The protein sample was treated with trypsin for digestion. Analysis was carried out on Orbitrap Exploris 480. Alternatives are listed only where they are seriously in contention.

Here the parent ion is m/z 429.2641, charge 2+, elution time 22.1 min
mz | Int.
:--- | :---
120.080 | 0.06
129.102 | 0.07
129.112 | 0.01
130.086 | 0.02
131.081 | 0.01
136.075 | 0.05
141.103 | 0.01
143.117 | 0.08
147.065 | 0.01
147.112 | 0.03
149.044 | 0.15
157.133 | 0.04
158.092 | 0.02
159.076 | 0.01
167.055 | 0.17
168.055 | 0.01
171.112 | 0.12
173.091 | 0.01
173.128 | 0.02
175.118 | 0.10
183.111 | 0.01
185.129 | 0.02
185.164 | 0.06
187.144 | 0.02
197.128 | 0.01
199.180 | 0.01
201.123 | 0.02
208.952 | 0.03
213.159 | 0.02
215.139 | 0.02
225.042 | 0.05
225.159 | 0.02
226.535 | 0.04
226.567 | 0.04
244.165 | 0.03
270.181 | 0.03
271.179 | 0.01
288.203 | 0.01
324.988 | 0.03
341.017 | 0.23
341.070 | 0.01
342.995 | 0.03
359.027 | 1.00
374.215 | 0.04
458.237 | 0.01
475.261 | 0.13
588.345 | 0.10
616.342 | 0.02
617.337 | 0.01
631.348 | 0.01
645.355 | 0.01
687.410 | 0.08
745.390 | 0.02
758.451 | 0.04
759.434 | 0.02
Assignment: VAVITGAAR
Estimated confidence: good
Elemental formula: C37H68N12O11
Monoisotopic mass: 856.5131 Da
Precursor mass error: +0.7 ppm
Cleavages seen: 6 of 8
Measured neutral mass: 856.514 Da
Order not fixed by the main ion series: G6-A8
Fragment annotation:
  475.261 y5
  171.112 b2
  175.118 y1
  588.345 y6
  143.117 a2
  687.410 y7
  758.451 y8
  374.215 y4
  270.181 b3
  158.092 y1-NH3
  458.237 y5-NH3
  129.112 R immonium